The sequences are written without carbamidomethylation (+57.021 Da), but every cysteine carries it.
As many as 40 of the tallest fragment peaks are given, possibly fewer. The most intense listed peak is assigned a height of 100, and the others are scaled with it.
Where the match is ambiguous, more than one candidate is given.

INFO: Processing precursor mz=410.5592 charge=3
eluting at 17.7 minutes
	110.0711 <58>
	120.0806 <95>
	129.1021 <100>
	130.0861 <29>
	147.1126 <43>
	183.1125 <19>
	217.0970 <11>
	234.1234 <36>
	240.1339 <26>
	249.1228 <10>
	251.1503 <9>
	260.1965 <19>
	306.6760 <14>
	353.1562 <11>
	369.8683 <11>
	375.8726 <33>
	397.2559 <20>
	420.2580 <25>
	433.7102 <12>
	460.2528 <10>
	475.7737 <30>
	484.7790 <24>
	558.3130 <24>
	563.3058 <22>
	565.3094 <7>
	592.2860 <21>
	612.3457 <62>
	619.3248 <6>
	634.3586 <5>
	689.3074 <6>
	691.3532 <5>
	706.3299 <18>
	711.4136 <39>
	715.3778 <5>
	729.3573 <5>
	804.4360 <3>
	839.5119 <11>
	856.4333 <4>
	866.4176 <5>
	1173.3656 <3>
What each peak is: 110.0711 is immonium H, 120.0806 is immonium F, 129.1021 is y1-H2O, 130.0861 is y1-NH3, 147.1126 is y1, 234.1234 is a2, 251.1503 is HI internal, 260.1965 is y2, 306.6760 is y5(2+), 353.1562 is SQH internal, 397.2559 is y3, 420.2580 is y7(2+), 475.7737 is y8-H2O(2+), 484.7790 is y8(2+), 558.3130 is y9(2+), 612.3457 is y5, 711.4136 is y6, 839.5119 is y7
Call: NFEKVSQHIK [almost certain, 99%]
PTMs: none
Matched intensity: 72%
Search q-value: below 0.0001
Source protein: Utrophin (UTRN, P46939)
Location: 1736-1745
Precursor neutral mass: 1228.656 Da
Order not fixed by the main ion series: S6-Q7

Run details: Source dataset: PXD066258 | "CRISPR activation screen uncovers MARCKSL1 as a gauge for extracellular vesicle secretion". The biological source of the sample is Homo sapiens. Digested with trypsin. Fragmentation = HCD.